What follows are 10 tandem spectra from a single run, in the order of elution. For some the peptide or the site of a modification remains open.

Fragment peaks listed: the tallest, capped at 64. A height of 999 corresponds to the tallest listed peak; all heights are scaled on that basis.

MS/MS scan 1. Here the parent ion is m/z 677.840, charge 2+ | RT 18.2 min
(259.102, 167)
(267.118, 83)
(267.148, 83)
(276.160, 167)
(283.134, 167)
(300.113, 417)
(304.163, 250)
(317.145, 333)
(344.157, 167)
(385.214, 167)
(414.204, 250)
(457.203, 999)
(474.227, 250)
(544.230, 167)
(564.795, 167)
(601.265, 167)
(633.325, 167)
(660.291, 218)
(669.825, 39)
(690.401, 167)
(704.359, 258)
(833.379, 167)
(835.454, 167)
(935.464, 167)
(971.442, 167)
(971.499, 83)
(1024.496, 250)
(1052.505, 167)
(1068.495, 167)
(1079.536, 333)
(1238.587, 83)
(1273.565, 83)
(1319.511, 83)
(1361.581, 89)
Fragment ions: 304.163: y2 | 633.325: y5 | 704.359: y6 | 385.214: b3 | 835.454: b7
Call: IDRHEAISEER - fairly confident
Mods: none

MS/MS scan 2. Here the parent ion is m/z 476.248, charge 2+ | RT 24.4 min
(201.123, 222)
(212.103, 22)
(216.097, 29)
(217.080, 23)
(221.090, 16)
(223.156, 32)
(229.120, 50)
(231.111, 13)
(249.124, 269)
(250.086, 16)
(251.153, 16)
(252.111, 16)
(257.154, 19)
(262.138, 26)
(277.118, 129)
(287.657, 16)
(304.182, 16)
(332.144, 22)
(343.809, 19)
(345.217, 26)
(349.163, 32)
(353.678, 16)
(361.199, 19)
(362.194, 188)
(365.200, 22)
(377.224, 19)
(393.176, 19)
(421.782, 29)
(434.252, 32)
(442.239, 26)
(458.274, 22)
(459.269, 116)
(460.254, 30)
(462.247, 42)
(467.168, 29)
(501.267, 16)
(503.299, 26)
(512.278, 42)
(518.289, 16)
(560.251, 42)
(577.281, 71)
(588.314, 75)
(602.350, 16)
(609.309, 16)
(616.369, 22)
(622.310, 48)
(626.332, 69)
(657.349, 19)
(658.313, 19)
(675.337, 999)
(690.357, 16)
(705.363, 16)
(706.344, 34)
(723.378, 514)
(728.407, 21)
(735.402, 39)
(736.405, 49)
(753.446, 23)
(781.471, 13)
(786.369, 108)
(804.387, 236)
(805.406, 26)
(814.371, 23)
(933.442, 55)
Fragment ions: 262.138: y2 | 512.278: y4 | 626.332: y5 | 723.378: y6 | 362.194: y6²⁺ | 229.120: b2 | 577.281: b5 | 690.357: b6 | 609.309: y5-NH3 | 705.363: y6-H2O | 706.344: y6-NH3 | 353.678: y6-NH3²⁺ | 560.251: b5-NH3 | 201.123: a2 | 349.163: internal-PNH | 462.247: internal-LPNH
Call: DLPNHLDK - leaning

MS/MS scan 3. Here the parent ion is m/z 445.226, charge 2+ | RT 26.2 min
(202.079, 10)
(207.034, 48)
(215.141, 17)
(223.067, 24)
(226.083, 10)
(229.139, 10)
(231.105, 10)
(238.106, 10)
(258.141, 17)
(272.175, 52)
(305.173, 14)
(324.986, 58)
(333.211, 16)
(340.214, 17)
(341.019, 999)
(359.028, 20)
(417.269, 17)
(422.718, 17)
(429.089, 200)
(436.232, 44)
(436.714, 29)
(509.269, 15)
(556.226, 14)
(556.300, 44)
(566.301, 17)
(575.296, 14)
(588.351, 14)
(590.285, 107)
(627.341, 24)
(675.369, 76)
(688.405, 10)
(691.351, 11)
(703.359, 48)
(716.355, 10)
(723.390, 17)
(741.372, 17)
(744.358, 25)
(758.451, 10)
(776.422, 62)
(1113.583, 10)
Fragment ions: nothing assigned
Call: no confident match

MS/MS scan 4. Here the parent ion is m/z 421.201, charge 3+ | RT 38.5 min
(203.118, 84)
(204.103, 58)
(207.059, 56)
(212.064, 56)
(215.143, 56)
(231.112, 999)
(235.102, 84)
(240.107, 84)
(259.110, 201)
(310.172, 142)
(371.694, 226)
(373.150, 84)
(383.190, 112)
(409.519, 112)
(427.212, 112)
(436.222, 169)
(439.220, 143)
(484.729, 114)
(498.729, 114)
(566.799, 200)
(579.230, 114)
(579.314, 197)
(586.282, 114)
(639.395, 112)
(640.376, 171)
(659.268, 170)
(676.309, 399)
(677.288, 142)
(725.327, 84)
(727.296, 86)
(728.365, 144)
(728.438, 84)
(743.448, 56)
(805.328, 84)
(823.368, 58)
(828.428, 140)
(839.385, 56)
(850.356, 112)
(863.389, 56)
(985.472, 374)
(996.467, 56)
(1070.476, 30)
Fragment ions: 310.172: y2 | 439.220: y3 | 586.282: y4 | 371.694: y5²⁺ | 436.222: y6²⁺ | 985.472: y7 | 676.309: b5 | 823.368: b6 | 427.212: y6-H2O²⁺ | 484.729: y7-NH3²⁺ | 259.110: b2-H2O | 373.150: b3-H2O | 659.268: b5-NH3
Call: EFNERFEYK - confident
Mods: none

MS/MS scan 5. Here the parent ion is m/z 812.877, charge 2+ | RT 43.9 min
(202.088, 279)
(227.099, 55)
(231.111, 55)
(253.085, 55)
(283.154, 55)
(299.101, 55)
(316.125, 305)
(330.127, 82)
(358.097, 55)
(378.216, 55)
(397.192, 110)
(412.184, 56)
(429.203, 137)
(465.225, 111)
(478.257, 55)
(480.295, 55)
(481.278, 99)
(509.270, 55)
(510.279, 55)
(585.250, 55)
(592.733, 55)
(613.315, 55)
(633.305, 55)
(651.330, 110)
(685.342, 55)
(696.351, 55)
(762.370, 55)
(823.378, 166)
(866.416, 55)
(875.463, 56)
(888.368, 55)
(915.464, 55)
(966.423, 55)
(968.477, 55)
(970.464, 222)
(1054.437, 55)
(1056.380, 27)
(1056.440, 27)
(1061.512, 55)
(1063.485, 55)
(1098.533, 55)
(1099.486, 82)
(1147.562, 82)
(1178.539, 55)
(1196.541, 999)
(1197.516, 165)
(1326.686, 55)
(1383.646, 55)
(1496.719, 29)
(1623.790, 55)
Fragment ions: 465.225: y5 | 651.330: y7 | 823.378: y9 | 1099.486: y11 | 1196.541: y12 | 316.125: b3 | 429.203: b4 | 1178.539: y12-H2O | 299.101: b3-NH3 | 412.184: b4-NH3
Call: NSNLPEFGDSVSSGSK - fairly confident
Mods: none

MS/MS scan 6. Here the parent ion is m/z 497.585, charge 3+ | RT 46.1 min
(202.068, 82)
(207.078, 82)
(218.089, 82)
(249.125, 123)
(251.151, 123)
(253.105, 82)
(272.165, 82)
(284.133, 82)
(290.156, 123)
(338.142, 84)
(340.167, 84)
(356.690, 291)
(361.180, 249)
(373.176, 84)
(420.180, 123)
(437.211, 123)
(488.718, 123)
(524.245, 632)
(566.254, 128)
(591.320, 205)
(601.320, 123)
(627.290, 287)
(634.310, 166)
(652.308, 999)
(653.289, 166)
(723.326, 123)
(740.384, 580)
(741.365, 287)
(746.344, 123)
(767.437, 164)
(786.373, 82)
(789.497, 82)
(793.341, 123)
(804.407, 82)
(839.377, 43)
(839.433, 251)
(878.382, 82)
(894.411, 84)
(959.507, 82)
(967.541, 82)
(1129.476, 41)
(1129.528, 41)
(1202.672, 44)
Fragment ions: 361.180: y3 | 524.245: y4 | 652.308: y5 | 627.290: b5 | 740.384: b6 | 839.433: b7 | 251.151: internal-LH
Call: FLHDNIVQYADR - fairly confident
Mods: none

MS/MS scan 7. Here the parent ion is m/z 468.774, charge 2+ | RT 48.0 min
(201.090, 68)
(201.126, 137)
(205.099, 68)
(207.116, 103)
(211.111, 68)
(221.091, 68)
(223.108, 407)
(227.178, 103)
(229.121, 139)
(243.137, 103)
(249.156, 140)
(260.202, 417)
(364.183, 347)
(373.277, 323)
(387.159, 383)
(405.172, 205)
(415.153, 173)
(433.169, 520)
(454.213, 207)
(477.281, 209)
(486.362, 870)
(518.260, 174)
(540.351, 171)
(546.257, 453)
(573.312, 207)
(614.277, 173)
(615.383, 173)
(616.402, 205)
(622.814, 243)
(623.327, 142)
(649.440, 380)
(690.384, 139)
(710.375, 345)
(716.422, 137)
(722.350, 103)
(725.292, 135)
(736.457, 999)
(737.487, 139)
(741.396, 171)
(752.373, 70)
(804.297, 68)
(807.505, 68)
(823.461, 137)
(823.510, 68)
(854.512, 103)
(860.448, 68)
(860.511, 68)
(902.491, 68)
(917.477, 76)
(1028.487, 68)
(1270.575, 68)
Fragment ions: 260.202: y2 | 373.277: y3 | 486.362: y4 | 649.440: y5 | 736.457: y6 | 807.505: y7 | 201.090: b2 | 433.169: b4-H2O | 546.257: b5-H2O
Call: EASYILIK - confident
Mods: none

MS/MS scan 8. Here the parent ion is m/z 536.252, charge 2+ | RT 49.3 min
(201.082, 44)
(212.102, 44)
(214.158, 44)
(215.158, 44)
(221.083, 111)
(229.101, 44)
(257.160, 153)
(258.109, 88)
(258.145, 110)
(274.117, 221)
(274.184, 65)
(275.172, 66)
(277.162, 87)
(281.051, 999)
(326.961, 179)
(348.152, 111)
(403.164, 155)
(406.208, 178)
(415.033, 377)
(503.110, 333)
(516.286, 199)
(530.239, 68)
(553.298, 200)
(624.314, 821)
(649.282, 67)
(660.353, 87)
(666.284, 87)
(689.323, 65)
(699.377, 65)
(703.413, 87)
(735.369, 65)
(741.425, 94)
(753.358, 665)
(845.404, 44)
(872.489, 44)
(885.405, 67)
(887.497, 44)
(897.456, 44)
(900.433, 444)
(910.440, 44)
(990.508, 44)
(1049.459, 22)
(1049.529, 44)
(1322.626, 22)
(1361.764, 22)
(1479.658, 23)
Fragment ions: 275.172: y2 | 406.208: y3 | 624.314: y5 | 753.358: y6 | 900.433: y7 | 666.284: b6 | 257.160: y2-H2O | 258.145: y2-NH3 | 348.152: internal-FEA
Call: GNFEAFMQK - confident
Mods: none

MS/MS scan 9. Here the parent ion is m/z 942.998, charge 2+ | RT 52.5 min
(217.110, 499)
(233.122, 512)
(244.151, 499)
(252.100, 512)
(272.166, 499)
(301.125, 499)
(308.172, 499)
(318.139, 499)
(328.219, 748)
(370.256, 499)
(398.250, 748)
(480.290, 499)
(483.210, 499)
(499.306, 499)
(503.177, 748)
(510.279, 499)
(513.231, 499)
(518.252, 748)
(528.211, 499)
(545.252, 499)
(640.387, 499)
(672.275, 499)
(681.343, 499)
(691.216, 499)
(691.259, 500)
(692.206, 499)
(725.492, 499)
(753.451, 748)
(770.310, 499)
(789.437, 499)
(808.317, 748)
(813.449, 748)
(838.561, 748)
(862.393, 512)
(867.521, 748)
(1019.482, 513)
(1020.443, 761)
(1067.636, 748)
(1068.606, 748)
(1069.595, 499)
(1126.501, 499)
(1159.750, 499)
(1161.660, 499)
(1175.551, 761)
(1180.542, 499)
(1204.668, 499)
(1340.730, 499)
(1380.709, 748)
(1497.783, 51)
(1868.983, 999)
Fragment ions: 518.252: y4 | 398.250: b4 | 640.387: b6 | 753.451: b7 | 1067.636: b11 | 1204.668: b12 | 370.256: a4
Call: RGIAELLIGGSHYQENK - fairly confident
Mods: none

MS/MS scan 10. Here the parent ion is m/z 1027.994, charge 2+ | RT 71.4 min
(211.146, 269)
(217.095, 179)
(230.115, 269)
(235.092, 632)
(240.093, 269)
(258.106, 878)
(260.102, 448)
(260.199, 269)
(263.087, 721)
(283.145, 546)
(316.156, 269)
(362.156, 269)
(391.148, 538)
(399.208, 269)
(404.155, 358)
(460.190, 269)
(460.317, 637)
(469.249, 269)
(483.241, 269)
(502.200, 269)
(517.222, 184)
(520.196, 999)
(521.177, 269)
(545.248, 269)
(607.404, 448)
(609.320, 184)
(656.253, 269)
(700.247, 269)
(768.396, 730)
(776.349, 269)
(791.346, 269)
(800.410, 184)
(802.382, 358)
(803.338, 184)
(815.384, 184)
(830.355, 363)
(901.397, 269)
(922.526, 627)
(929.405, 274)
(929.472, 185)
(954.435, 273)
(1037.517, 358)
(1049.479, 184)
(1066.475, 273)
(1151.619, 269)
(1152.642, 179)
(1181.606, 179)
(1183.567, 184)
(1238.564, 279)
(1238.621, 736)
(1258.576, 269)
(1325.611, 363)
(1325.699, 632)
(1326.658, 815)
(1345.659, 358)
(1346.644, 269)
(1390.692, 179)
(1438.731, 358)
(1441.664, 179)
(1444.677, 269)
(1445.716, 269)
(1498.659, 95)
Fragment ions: 260.199: y2 | 460.317: y4 | 922.526: y8 | 1238.621: y11 | 1438.731: y13 | 768.396: y14²⁺ | 263.087: b2 | 391.148: b3 | 520.196: b4 | 235.092: a2
Call: MMQEPLSSNDSEVFSIIK - fairly confident
Mods: none
Protein's organism: Oncorhynchus mykiss

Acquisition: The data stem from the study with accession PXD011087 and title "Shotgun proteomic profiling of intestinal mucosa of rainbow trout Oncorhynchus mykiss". Species: Oncorhynchus mykiss. Experimental condition: material: posterior intestinal mucosa; treatment: Yersinia ruckeri biotype 1 (CSF007-82) bath exposure; time: 3 days post exposure; extract: FASP tryptic digest. Proteins were cut into peptides with trypsin. These spectra were measured on TripleTOF 5600.